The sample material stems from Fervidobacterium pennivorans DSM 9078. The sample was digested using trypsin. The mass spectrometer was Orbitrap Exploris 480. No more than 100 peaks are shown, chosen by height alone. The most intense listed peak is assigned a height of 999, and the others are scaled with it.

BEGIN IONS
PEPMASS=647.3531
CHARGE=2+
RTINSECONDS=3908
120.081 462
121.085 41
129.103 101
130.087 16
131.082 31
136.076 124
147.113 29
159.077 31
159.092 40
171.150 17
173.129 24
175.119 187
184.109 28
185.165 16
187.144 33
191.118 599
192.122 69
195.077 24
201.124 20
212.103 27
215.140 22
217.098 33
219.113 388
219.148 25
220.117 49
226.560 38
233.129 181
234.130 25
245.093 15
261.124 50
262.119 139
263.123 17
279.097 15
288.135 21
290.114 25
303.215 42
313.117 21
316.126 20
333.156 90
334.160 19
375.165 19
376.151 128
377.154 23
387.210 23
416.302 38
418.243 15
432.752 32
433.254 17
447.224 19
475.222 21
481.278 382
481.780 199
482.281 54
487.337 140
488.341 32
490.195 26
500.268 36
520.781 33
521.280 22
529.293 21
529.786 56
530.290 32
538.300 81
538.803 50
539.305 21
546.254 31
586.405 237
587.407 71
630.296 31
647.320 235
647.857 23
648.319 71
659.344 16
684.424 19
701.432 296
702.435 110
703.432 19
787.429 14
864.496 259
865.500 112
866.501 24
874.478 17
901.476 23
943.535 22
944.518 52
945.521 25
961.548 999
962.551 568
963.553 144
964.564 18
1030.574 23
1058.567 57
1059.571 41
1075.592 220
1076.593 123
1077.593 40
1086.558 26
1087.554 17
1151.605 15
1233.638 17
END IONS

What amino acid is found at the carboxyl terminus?
That is arginine (R).

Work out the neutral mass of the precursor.
Computed: 1292.692 Da. Method: (m/z − 1.00728) × 2.

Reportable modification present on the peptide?
No reportable modification.

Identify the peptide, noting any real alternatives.
AFNPYDVAIKR - 99%

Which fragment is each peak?
immonium F at 120.081, immonium F isotope at 121.085, immonium Y at 136.076, y1+ at 175.119, internal NP-CO at 184.109, a2+ at 191.118, a2+ isotope at 192.122, internal NP at 212.103, b2+ at 219.113, b2+ isotope at 220.117, internal PY-CO at 233.129, internal PY-CO isotope at 234.130, internal PY at 261.124, internal FN at 262.119, internal FN isotope at 263.123, internal YD at 279.097, y2+ at 303.215, b3-NH3+ at 316.126, b3+ at 333.156, b3+ isotope at 334.160, internal NPY at 375.165, internal PYD at 376.151, internal PYD isotope at 377.154, y3+ at 416.302, y7++ at 432.752, y7++ isotope at 433.254, internal PYDV at 475.222, y8++ at 481.278, y8++ isotope at 481.780, y8++ 2nd isotope at 482.281, y4+ at 487.337, y4+ isotope at 488.341, internal NPYD at 490.195, y9-H2O++ at 529.293, y9-NH3++ at 529.786, y9-NH3++ isotope at 530.290, y9++ at 538.300, y9++ isotope at 538.803, y9++ 2nd isotope at 539.305, internal PYDVA at 546.254, y5+ at 586.405, y5+ isotope at 587.407, internal PYDVAI at 659.344, y6+ at 701.432, y6+ isotope at 702.435, y6+ 2nd isotope at 703.432, y7+ at 864.496, y7+ isotope at 865.500, y7+ 2nd isotope at 866.501, y8-H2O+ at 943.535, y8-NH3+ at 944.518, y8-NH3+ isotope at 945.521, y8+ at 961.548, y8+ isotope at 962.551, y8+ 2nd isotope at 963.553, y8+ 3rd isotope at 964.564, y9-NH3+ at 1058.567, y9-NH3+ isotope at 1059.571, y9+ at 1075.592, y9+ isotope at 1076.593, y9+ 2nd isotope at 1077.593